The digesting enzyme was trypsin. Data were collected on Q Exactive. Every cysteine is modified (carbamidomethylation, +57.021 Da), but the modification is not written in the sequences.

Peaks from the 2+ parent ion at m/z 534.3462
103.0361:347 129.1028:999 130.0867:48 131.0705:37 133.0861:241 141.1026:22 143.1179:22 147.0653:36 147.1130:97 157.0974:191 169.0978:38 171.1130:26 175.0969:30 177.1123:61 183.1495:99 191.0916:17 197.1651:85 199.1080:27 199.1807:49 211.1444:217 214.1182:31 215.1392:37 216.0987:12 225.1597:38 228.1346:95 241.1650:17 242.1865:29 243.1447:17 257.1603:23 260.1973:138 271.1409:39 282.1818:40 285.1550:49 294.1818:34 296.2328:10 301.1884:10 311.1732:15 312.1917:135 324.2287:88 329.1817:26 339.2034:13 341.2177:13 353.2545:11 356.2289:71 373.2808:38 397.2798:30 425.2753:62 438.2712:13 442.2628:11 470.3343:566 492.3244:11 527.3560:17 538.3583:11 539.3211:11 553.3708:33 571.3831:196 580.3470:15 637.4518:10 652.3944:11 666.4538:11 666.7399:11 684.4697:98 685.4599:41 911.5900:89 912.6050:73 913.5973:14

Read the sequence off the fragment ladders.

The uncharged mass of the precursor at m/z 534.3462 (2+) is 1066.678 Da.

Stepping through the y ions from the C-terminus, beginning from water plus a proton (19.018):
y1 147.1130: +128.0952 = K
y2 260.1973: +113.0843 = L/I
y3 373.2808: +113.0835 = L/I
y4 470.3343: +97.0535 = P
y5 571.3831: +101.0488 = T
y6 684.4697: +113.0866 = L/I
y? 911.5900: +227.1203 = possibly A + R, or L/I + N, or Q + V (order not shown)
Step from the last y ion to MH+: 156.10 = possibly R, or G + V (order not shown)

With a proton (1.007) as the starting point, the b ladder from the N-terminus reads:
b? 157.0974: +156.0901 = possibly R, or G + V (order not shown)
b? 214.1182: +57.0208 = G
b? 271.1409: +57.0227 = G

b 271.1409 plus y 684.4697 differs from the neutral mass plus two protons by 113.08 = L/I

These steps get as far as {156.0901}GGLLTPLLK, leaving the gaps open. I and L are not distinguished.

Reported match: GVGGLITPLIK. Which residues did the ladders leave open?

- GV: calculated 156.090, observed 156.0901
The peptide's calculated mass is 1066.675 Da.

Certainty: 99%
Fragment annotation: 147.1130 (y1); 260.1973 (y2); 373.2808 (y3); 470.3343 (y4); 571.3831 (y5); 684.4697 (y6); 911.5900 (y9); 157.0974 (b2); 214.1182 (b3); 271.1409 (b4); 130.0867 (y1-NH3); 242.1865 (y2-H2O); 553.3708 (y5-H2O); 666.4538 (y6-H2O); 580.3470 (b7-H2O); 129.1028 (a2); 243.1447 (a4); 143.1179 (GL-CO internal); 171.1130 (GL internal); 183.1495 (PL-CO internal); 199.1080 (TP internal); 211.1444 (PL internal); 215.1392 (IT internal); 228.1346 (GGL internal); 294.1818 (ITP-H2O internal); 312.1917 (ITP internal); 324.2287 (PLI internal); 341.2177 (GGLI internal); 425.2753 (LITP internal)